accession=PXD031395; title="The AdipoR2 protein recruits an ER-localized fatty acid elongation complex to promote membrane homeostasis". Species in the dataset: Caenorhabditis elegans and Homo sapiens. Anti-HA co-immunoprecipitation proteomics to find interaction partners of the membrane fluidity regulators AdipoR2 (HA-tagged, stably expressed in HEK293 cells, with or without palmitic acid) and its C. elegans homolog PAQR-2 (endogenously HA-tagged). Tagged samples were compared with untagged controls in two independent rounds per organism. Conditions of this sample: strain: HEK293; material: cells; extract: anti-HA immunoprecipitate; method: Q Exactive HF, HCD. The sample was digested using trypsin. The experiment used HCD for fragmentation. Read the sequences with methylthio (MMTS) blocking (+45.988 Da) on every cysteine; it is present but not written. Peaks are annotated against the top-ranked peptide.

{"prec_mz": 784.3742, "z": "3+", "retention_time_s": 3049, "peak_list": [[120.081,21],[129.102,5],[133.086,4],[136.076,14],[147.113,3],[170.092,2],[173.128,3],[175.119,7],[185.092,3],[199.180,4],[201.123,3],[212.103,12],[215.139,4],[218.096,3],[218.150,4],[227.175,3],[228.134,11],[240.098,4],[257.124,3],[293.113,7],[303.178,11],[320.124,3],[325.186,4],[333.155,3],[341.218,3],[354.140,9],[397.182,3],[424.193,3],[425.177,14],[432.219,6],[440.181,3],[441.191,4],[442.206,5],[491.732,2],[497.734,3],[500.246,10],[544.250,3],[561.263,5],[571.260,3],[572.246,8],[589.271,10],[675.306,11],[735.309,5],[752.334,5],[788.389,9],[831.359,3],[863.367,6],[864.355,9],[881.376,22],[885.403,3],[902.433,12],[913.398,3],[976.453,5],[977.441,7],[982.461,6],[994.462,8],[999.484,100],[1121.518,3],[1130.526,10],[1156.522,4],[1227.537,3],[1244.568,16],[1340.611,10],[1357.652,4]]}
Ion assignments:
120.081 → Imm-F
136.076 → Imm-Y
175.119 → y_1
199.180 → int. IL-CO
212.103 → int. PN
227.175 → int. IL
228.134 → int. LN
240.098 → b_2-NH3
257.124 → b_2
293.113 → int. YE
303.178 → y_2
325.186 → int. PNL
333.155 → int. NAF
341.218 → int. ILN
354.140 → b_3-NH3
424.193 → b_4-H2O
425.177 → b_4-NH3
432.219 → y_3
440.181 → int. FYE
442.206 → b_4
491.732 → y_8-NH3++
500.246 → y_8++
561.263 → y_4
571.260 → b_5-H2O
572.246 → b_5-NH3
589.271 → b_5
675.306 → y_5
735.309 → b_6-NH3
752.334 → b_6
788.389 → y_6
863.367 → b_7-H2O
864.355 → b_7-NH3
881.376 → b_7
885.403 → y_7-NH3
902.433 → y_7
976.453 → b_8-H2O
977.441 → b_8-NH3
982.461 → y_8-NH3
994.462 → b_8
999.484 → y_8
1130.526 → y_9
1227.537 → y_10-NH3
1244.568 → y_10
1357.652 → y_11
Best match: QQNAFYEILNMPNLNEEQR
Estimated confidence: 0.99
Chemical formula: C101H155N29O34S | Mass error: -0.2 ppm | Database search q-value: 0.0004 | Organism: Staphylococcus aureus | Specificity: one end was not made by the enzyme | Stretches of unproven order: N3-A4